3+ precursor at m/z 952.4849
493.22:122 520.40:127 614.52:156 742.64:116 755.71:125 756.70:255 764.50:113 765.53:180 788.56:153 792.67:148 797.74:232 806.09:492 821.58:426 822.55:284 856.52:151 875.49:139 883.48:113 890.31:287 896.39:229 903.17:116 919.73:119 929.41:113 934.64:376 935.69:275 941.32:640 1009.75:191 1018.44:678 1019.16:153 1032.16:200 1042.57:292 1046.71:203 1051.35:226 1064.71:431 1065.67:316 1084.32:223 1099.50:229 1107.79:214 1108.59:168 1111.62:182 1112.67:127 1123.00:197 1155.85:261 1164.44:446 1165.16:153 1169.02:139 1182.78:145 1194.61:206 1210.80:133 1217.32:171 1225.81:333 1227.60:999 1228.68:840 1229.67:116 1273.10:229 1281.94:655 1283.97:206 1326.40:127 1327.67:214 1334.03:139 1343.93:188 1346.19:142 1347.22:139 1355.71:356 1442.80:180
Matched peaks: 520.40 is y4, 821.58 is y7, 1064.71 is y9, 1227.60 is y10, 929.41 is y16++, 1051.35 is y18++, 1107.79 is y19++, 1164.44 is y20++, 883.48 is b9, 1442.80 is b14, 765.53 is b15++, 1018.44 is b19++, 1046.71 is b20++, 1169.02 is b22++, 1281.94 is b24++, 755.71 is b8 or y13-H2O++, 764.50 is y6 or y13++, 806.09 is b16-H2O++ or y14-H2O++, 822.55 is y7 13C, 1065.67 is y9 13C, 1228.68 is y10 13C
Candidate: AVTGSILIKDNDTNSVYNEGDELIFK (prob. 99%)
Formula: C125H199N31O45
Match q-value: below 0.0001
Stretches of unproven order: A1-I6, N11-N14, N18-E19, D21-E22, F25-K26

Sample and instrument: The study's record names Bathymodiolus thermophilus and Bathymodiolus azoricus. Experimental condition: material: gill tissue. Digestion enzyme: trypsin. Fragments were measured at unit resolution, so match them within 0.5 m/z.